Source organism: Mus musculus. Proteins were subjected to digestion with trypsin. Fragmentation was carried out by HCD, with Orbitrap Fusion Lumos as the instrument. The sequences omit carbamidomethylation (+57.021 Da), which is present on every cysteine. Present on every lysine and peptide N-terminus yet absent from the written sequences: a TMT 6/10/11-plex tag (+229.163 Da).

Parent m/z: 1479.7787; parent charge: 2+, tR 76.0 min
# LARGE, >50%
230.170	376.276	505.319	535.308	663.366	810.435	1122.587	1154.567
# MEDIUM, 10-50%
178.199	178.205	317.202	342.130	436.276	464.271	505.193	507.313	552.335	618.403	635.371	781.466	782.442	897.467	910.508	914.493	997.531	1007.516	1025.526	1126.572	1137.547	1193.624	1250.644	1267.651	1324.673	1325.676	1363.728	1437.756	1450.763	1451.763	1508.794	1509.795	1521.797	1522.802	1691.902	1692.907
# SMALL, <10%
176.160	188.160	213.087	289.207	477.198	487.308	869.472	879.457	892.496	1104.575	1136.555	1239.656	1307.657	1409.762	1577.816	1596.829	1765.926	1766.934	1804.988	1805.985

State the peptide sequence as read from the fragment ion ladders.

Precursor m/z 1479.7787, charge 2+, neutral mass 2957.543 Da.

From a start of water plus a proton (19.018), the y ions read from the C-terminal end:
y1 376.276: +357.258 = K(+229.16)
y2 505.319: +129.043 = E
y3 618.403: +113.084 = L/I
y4 781.466: +163.063 = Y
y5 910.508: +129.042 = E
y7 1122.587: +212.079 = a mass that would fit D + P
y8 1193.624: +71.037 = A
y9 1250.644: +57.020 = G
y10 1363.728: +113.084 = L/I
y11 1450.763: +87.035 = S
y12 1521.797: +71.034 = A
y14 1691.902: +170.105 = a mass that would fit A + V, or G + L/I
y15 1804.988: +113.086 = L/I
Going from the last y ion to the whole peptide (MH+): 1153.56 = unidentified residues

In the b series, reading runs from the N-terminus and begins at a proton (1.007):
b1 317.202: +316.195 = S with the terminal +229.16
b2 464.271: +147.069 = F
b3 535.308: +71.037 = A
b4 663.366: +128.058 = Q
b5 810.435: +147.069 = F
b6 897.467: +87.032 = S
b7 1025.526: +128.059 = Q
b8 1154.567: +129.041 = E
b9 1267.651: +113.084 = L/I
b10 1324.673: +57.022 = G
b11 1437.756: +113.083 = L/I
b12 1508.794: +71.038 = A
b 1765.926: +257.132 = a mass that would fit A + W, or R + T

Partial sequence: SFAQFSQELGLASLGA{212.079}EYLEK. Any L could be I.

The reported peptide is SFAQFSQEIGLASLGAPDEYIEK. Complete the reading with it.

PD weighs 212.080, for the gap of 212.079.
Whole peptide: calculated 2957.543 Da, measured 2957.543.

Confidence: 99%
Peak identities: int. PD 213.087 | whole tag 230.170 | a1 289.207 | b1 317.202 | int. PDE 342.130 | y1 376.276 | a2 436.276 | b2 464.271 | y2-H2O 487.308 | int. PDEY 505.193 | y2 505.319 | a3 507.313 | b3 535.308 | y3 618.403 | a4 635.371 | b4 663.366 | y4 781.466 | a5 782.442 | b5 810.435 | a6 869.472 | b6-H2O 879.457 | y5-H2O 892.496 | b6 897.467 | y5 910.508 | a7 997.531 | b7-H2O 1007.516 | b7 1025.526 | y7-H2O 1104.575 | y7 1122.587 | a8 1126.572 | b8-H2O 1136.555 | b8-NH3 1137.547 | b8 1154.567 | y8 1193.624 | a9 1239.656 | y9 1250.644 | b9 1267.651 | b10-NH3 1307.657 | b10 1324.673 | b10 13C 1325.676 | y10 1363.728 | a11 1409.762 | b11 1437.756 | y11 1450.763 | y11 13C 1451.763 | b12 1508.794 | b12 13C 1509.795 | y12 1521.797 | y12 13C 1522.802 | b13-H2O 1577.816 | y14 1691.902 | y14 13C 1692.907 | b15 1765.926 | b15 13C 1766.934 | y15 1804.988 | y15 13C 1805.985